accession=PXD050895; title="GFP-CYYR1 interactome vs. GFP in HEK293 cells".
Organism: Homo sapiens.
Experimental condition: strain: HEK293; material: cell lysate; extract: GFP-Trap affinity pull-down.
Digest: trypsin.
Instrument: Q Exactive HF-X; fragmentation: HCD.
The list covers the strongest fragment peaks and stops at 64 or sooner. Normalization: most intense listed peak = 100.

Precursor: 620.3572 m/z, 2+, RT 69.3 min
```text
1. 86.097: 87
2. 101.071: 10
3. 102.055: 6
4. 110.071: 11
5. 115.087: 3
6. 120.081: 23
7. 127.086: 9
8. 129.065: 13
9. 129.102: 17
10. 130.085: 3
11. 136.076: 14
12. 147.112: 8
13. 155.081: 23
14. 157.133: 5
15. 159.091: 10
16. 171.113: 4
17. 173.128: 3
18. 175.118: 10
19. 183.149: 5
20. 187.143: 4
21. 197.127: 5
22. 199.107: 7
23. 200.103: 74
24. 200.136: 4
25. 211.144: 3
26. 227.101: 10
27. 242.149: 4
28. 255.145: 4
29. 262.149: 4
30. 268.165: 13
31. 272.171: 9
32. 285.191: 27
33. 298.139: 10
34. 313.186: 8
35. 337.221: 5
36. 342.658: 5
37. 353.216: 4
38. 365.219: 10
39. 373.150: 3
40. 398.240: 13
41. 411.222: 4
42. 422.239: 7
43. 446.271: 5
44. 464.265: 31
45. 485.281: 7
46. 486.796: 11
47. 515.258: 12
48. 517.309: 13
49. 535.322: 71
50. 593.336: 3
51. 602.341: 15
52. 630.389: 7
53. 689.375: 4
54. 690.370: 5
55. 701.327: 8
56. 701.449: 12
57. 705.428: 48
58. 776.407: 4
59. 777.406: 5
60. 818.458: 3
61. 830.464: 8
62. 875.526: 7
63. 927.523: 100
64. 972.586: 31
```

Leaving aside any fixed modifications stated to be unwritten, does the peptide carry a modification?
No, none.

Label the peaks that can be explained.
86.097 [Imm-L/I], 101.071 [a2], 102.055 [Imm-E], 129.065 [b2], 175.118 [y1], 183.149 [int LP-CO], 199.107 [int PE-CO], 200.103 [b3], 211.144 [int LP], 227.101 [int PE], 242.149 [int GAL], 262.149 [y2], 285.191 [a4], 298.139 [int PEA], 313.186 [b4], 411.222 [int ALPE], 446.271 [y4], 464.265 [y9++], 517.309 [y5], 630.389 [y6], 830.464 [y8], 927.523 [y9]

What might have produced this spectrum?
AGALPEAIAALSR
Chance of being right: 0.99
Other possibilities: none in contention
Probably co-isolated: LGPPGLPPLPGPK, charge 2, m/z 620.38; its peaks: 147.112 [y1], 171.113 [b2], 268.165 [b3], 365.219 [b4], 398.240 [y4], 422.239 [b5], 535.322 [b6], 705.428 [y7], 875.526 [y9], 972.586 [y10]